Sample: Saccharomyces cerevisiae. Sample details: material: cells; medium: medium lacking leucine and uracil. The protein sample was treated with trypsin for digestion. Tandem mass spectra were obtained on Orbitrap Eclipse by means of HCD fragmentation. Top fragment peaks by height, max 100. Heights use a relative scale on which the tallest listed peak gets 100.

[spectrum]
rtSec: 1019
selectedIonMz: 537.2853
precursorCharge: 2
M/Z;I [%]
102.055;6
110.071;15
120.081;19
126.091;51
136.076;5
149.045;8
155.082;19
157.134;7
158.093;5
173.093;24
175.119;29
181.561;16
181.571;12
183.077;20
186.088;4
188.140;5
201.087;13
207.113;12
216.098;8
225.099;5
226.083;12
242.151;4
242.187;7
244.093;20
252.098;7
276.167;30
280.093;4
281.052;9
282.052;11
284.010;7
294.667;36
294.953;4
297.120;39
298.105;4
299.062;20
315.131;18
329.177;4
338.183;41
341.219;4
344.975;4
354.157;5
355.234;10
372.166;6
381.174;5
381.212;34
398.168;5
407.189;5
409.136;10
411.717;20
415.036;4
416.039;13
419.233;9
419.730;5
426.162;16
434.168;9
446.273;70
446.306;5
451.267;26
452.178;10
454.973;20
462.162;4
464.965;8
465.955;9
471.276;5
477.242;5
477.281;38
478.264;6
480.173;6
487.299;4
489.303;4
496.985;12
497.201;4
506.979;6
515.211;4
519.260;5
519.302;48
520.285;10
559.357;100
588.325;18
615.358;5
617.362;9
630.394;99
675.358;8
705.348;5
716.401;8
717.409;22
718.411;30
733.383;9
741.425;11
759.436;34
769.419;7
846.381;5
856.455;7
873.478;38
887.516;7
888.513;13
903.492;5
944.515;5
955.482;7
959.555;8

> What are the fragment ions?
* 102.055 = a1
* 126.091 = immonium K(ac)-NH3
* 158.093 = y1-NH3
* 173.093 = a2
* 175.119 = y1
* 183.077 = b2-H2O
* 201.087 = b2
* 276.167 = y2
* 297.120 = b3-H2O
* 298.105 = b3-NH3
* 315.131 = b3
* 355.234 = int(ALK[+42.0106])
* 426.162 = b4-H2O
* 446.273 = y3
* 497.201 = b5-H2O
* 515.211 = b5
* 559.357 = y4
* 630.394 = y5
* 741.425 = y6-H2O
* 759.436 = y6
* 856.455 = y7-NH3
* 873.478 = y7
* 944.515 = y8

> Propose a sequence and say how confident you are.
EANEALK[+42.0106]TR
Posterior probability: 99%
Close rivals: -

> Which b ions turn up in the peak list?
b2, b3 and b5.

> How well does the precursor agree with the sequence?
Computed m/z 537.2829, giving +4.4 ppm error.